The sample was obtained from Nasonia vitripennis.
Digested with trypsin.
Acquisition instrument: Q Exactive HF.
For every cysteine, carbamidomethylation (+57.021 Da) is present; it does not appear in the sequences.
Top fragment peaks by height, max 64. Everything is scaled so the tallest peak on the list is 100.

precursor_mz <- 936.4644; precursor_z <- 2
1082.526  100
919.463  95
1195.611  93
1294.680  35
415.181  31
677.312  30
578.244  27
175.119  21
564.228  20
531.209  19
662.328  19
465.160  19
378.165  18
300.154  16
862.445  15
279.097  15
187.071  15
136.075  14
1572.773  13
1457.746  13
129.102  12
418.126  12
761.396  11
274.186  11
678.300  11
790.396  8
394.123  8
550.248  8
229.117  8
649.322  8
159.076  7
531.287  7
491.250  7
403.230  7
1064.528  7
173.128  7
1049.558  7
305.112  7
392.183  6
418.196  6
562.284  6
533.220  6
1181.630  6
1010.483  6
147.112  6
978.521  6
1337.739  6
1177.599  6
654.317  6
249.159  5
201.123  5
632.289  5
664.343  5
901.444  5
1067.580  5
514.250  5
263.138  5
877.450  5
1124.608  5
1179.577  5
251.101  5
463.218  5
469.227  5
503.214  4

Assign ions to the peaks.
y1 175.119, y2 274.186, y3 403.230, y4 531.287, y5 662.328, y6 761.396, y7 862.445, y8 919.463, y9 1082.526, y10 1195.611, y11 1294.680, y12 1457.746, y13 1572.773, b2 187.071, b3 300.154, b4 415.181, b5 578.244, b6 677.312, b7 790.396, b9 1010.483, y10-H2O 1177.599, a2 159.076, a5 550.248, a6 649.322, int TV-CO 173.128, int TV 201.123, int ID 229.117, int DY-CO 251.101, int YV 263.138, int DY 279.097, int DYV 378.165, int IDY 392.183, int AIDY 463.218, int IDYV 491.250, imm. Y 136.075

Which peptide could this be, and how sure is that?
DAIDYVIYGTVMQEVR (confident, 99%)

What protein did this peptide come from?
acetyl-CoA C-acyltransferase (100115579, A0A7M7GBC1), residues 89 to 104.